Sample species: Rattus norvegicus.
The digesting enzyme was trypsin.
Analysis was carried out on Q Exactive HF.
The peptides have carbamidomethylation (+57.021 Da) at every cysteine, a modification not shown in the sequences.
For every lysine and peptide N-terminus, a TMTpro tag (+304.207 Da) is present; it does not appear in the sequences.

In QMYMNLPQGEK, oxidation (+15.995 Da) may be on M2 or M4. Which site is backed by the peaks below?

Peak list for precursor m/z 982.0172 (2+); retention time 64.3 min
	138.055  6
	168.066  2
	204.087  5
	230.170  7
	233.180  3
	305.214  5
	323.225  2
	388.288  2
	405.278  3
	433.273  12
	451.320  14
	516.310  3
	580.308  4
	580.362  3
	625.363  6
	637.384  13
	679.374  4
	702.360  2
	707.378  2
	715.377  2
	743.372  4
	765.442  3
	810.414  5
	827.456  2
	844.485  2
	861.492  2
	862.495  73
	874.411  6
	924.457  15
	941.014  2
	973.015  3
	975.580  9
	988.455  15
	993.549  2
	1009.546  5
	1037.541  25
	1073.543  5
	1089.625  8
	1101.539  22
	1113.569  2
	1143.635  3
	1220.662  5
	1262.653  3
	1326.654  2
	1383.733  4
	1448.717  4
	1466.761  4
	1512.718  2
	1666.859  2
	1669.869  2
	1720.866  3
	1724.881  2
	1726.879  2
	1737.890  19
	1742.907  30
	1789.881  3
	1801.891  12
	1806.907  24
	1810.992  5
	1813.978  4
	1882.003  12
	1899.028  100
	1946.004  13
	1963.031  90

The site is M2: QM(ox)YMNLPQGEK. M2, not M4, is consistent with b(3) at 743.372, y(8) at 1220.662 and y(9) at 1383.733.

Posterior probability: 99%
Marked peaks: {"305.214": "cleaved tag", "405.278": "a(1)", "433.273": "b(1)", "451.320": "y(1)", "516.310": "b(2)-CH4SO", "580.308": "b(2)", "580.362": "y(2)", "637.384": "y(3)", "679.374": "b(3)-CH4SO", "715.377": "a(3)", "743.372": "b(3)", "765.442": "y(4)", "810.414": "b(4)-CH4SO", "844.485": "y(5)-H2O", "862.495": "y(5)", "874.411": "b(4)", "924.457": "b(5)-CH4SO", "973.015": "precursor-H2O(2+)", "975.580": "y(6)", "988.455": "b(5)", "1037.541": "b(6)-CH4SO", "1073.543": "a(6)", "1089.625": "y(7)", "1101.539": "b(6)", "1220.662": "y(8)", "1262.653": "b(8)-CH4SO", "1326.654": "b(8)", "1383.733": "y(9)", "1448.717": "b(10)-CH4SO", "1466.761": "y(10)-CH4SO", "1512.718": "b(10)", "1963.031": "precursor"}